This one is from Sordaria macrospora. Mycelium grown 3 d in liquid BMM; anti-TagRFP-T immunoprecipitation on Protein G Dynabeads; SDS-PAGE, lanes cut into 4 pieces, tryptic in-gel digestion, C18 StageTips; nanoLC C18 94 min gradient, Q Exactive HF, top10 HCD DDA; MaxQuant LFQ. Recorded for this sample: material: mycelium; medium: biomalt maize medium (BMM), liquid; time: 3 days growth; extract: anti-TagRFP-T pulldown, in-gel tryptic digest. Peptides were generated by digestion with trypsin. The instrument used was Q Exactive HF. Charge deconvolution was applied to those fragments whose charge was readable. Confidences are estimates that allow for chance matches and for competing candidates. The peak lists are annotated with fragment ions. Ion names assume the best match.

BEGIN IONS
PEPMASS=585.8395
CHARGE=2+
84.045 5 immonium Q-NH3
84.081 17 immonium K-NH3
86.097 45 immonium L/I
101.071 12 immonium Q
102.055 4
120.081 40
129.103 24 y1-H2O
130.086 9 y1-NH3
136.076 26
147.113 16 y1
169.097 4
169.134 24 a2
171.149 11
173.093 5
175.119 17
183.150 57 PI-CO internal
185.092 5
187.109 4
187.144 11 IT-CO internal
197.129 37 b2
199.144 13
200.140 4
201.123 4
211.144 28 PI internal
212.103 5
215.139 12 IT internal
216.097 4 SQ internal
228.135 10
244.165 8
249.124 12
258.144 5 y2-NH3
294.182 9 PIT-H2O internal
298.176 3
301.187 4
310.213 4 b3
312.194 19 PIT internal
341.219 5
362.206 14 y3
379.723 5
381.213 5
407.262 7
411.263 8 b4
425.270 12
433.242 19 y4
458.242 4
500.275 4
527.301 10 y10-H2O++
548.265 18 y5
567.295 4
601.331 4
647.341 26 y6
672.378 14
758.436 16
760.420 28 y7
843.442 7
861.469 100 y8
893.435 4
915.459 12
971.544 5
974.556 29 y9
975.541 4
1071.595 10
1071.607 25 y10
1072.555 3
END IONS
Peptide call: VPITLVDASQK - 0.99
Theoretical neutral mass: 1169.6656 Da
Error: -1.0 ppm
Share of listed intensity explained: 67%
Bond coverage: 9 of 10
From protein: 3-hydroxybutyryl-CoA dehydrogenase (SMACR_07053, A0A8S8ZZ37)
Location: 53-63
Measured neutral mass: 1169.664 Da
Order not fixed by the main ion series: S9-Q10